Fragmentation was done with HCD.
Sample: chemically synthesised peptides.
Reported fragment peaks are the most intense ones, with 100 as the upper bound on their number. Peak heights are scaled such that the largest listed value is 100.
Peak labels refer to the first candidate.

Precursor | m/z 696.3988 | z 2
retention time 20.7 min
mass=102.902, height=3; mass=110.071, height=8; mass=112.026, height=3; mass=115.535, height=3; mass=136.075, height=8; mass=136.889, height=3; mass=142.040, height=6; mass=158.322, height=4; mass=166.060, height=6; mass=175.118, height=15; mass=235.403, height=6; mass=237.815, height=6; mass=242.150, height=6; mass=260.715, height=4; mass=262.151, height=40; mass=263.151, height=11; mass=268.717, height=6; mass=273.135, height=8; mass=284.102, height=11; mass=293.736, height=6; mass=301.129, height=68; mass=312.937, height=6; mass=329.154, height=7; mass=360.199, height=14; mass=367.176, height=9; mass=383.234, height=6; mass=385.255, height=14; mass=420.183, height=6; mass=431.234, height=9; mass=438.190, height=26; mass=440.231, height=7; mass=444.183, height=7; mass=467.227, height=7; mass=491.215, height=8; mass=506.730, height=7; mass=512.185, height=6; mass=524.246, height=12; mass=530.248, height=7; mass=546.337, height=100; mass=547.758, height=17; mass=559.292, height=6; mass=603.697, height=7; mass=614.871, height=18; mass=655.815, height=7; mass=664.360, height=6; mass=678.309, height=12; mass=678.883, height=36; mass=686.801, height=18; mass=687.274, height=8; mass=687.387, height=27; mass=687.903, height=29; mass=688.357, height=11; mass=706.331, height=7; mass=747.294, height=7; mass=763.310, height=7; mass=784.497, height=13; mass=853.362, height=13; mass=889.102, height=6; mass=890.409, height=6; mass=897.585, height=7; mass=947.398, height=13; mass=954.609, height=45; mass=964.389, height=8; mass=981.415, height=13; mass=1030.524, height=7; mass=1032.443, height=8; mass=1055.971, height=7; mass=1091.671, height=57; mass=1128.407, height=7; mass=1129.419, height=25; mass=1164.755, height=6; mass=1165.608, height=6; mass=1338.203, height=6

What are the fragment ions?
175.12 (y1 +R), 385.26 (y3 +PI), 784.50 (y7), 897.59 (y8 +L), 954.61 (y9 +G), 1091.67 (y10 +H), 546.34 (y10^2+), 614.87 (y11^2+ +H), 301.13 (b2 +YH), 438.19 (b3 +H), 440.23 (b8^2+), 420.18 (b3-18), 273.14 (a2), 687.39 (parent-18^2+), 110.07 (imm H), 136.08 (imm Y)

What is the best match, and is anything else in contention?
YHHGLSALKPIR, probability 99%

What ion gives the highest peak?
The signal at m/z 546.337 is annotated y10^2+: the last 10 residues (HGLSALKPIR), charge 2+.

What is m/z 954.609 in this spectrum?
What appears at m/z 954.609 is y9, namely the last 9 residues (GLSALKPIR), charge 1+.

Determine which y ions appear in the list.
y1, y3, y7, y8, y9, y10 and y11.

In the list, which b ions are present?
b2, b3 and b8.